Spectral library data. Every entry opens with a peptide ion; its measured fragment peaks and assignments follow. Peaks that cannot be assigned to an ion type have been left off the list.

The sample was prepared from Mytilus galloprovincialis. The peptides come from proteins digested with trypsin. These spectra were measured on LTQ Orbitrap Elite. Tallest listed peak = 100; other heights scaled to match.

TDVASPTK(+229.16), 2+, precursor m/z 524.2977
-----
- 189.087 <19> = a2
- 217.082 <73> = b2
- 230.170 <64> = tag ion
- 316.150 <28> = b3
- 376.276 <55> = y1
- 477.323 <34> = y2
- 574.376 <100> = y3
- 661.407 <63> = y4
- 714.435 <7> = y5-H2O
- 732.445 <36> = y5
-----
Reliability: 99%

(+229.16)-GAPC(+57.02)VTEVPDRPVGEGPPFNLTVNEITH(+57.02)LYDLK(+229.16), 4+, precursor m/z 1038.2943
-----
- 230.170 <49> = tag ion
- 296.135 <13> = int(TH(+57.02))
- 330.233 <16> = a2
- 358.229 <31> = b2
- 376.276 <23> = y1
- 489.361 <49> = y2
- 604.387 <25> = y3
- 615.313 <12> = b4
- 714.381 <13> = b5
- 767.451 <100> = y4
- 880.535 <94> = y5
- 926.468 <15> = b7-H2O
- 944.473 <45> = b7
- 1043.544 <34> = b8
- 1074.617 <51> = y6
- 1175.663 <44> = y7
- 1255.621 <25> = b10
- 1400.763 <11> = y9-NH3
- 1531.823 <22> = y10
- 2306.140 <23> = b20
-----
Reliability: 90%

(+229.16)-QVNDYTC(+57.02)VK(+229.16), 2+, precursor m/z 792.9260
-----
- 136.076 <6> = Imm-Y
- 230.170 <100> = tag ion
- 330.234 <33> = a1
- 358.229 <65> = b1
- 376.276 <35> = y1
- 429.302 <11> = a2
- 457.297 <27> = b2
- 475.345 <19> = y2
- 571.342 <9> = b3
- 635.376 <26> = y3
- 686.368 <78> = b4
- 736.424 <33> = y4
- 821.434 <10> = a5
- 849.431 <27> = b5
- 899.486 <32> = y5
- 922.482 <7> = a6
- 950.479 <18> = b6
- 1014.516 <10> = y6
- 1082.520 <10> = a7
- 1110.505 <25> = b7
- 1128.555 <28> = y7
- 1209.570 <12> = b8
- 1227.622 <17> = y8
-----
Reliability: 99%

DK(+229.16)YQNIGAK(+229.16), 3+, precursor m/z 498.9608
-----
- 101.070 <11> = Imm-Q
- 136.076 <65> = Imm-Y
- 230.170 <72> = tag ion
- 376.276 <29> = y1
- 447.312 <12> = y2
- 473.292 <85> = b2
- 504.335 <100> = y3
- 608.360 <18> = a3
- 617.422 <10> = y4
- 636.356 <21> = b3
- 764.412 <14> = b4
-----
Reliability: 99%